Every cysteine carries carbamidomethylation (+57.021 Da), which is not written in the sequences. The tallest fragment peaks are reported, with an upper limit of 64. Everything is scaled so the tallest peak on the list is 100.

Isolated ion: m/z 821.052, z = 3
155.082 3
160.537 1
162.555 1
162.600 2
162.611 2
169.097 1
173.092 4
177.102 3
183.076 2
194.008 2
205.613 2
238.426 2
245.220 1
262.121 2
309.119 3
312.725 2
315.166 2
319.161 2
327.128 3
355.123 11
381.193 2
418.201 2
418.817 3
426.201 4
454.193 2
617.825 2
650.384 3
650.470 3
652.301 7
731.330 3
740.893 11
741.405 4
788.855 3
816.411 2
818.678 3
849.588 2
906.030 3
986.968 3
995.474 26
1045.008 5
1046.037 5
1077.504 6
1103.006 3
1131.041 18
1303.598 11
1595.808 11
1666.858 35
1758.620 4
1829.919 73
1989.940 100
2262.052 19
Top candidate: EAGDVCYADVFRDGTGVVEFVR [0.90]
Formula: C107H161N29O36S; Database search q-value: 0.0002; Measured neutral mass: 2460.134 Da; Stretches of unproven order: E1-A2, G3-D4, V10-F11, R12-R22
Marked peaks:
155.082 3 ?
160.537 1 ?
162.555 1 ?
162.600 2 ?
162.611 2 ?
169.097 1 ?
173.092 4 a2
177.102 3 ?
183.076 2 b2-18
194.008 2 ?
205.613 2 ?
238.426 2 ?
245.220 1 ?
262.121 2 ?
309.119 3 ?
312.725 2 ?
315.166 2 int GTGV
319.161 2 ?
327.128 3 ?
355.123 11 b4-18
381.193 2 ?
418.201 2 ?
418.817 3 ?
426.201 4 ?
454.193 2 b5-18
617.825 2 y11^2
650.384 3 ?
650.470 3 ?
652.301 7 ?
731.330 3 ?
740.893 11 y13^2
741.405 4 ?
788.855 3 ?
816.411 2 ?
818.678 3 ?
849.588 2 ?
906.030 3 ?
986.968 3 y17-17^2
995.474 26 y17^2
1045.008 5 y18^2
1046.037 5 ?
1077.504 6 ?
1103.006 3 ?
1131.041 18 y20^2
1303.598 11 ?
1595.808 11 y14
1666.858 35 y15
1758.620 4 ?
1829.919 73 y16
1989.940 100 y17
2262.052 19 ?

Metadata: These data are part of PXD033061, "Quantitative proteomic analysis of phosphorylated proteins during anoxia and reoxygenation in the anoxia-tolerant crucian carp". This one is from Carassius carassius. Sample conditions: material: brain; extract: phosphopeptides (TiO2 enrichment). Protein cleavage by trypsin. Note that the instrument was Q Exactive.